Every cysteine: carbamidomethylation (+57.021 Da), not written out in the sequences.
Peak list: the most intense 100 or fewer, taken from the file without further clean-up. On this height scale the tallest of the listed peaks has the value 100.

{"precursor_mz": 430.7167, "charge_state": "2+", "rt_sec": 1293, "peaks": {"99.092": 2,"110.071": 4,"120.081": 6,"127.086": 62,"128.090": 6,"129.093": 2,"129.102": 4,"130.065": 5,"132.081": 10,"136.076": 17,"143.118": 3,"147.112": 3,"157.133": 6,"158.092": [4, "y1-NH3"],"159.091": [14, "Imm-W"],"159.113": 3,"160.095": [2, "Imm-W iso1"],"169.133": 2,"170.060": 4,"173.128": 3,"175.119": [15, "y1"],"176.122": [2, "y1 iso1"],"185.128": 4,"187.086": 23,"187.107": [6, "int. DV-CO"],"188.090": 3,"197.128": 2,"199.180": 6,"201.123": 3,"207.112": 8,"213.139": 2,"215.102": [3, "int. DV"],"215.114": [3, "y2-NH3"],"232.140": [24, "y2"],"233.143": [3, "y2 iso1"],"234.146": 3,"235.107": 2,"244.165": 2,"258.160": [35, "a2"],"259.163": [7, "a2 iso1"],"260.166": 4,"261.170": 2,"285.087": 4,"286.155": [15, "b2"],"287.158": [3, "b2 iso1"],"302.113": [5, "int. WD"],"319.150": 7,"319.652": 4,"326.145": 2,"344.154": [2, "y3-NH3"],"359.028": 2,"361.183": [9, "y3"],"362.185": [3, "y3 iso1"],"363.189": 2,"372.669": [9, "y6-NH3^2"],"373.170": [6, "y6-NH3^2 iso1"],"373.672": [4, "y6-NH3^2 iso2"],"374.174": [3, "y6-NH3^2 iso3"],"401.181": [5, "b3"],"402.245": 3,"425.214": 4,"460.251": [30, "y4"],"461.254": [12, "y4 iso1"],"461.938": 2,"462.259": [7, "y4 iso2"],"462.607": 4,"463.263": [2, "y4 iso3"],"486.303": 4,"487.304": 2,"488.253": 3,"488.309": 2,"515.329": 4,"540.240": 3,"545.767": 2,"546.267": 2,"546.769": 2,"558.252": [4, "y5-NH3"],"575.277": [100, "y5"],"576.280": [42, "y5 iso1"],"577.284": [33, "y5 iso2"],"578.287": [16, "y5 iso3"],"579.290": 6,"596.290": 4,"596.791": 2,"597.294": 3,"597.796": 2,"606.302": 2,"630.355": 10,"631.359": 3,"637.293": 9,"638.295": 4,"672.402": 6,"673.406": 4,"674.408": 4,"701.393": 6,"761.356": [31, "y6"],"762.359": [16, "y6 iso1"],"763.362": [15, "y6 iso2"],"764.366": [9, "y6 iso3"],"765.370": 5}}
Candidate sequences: {"VWDVEGR": 0.99}
Formula: C38H57N11O12; Calculated monoisotopic mass: 859.4188 Da; Error: +0.0 ppm; Share of listed intensity explained: 60%; Backbone bonds with an ion: 6 of 6; Taxon: Escherichia coli

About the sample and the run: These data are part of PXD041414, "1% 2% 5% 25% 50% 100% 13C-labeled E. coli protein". The sample analysed here came from Escherichia coli. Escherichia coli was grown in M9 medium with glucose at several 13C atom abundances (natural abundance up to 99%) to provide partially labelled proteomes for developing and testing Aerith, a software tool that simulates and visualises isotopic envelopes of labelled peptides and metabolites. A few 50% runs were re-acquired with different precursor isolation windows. Sample details: material: cells; medium: M9 minimal medium with glucose; extract: TCA-acetone protein extract, FASP tryptic digest; treatment: 13C-glucose labelling; dose: 5% 13C atom abundance. Digestion enzyme: trypsin. Instrument and fragmentation method: Orbitrap Fusion, HCD.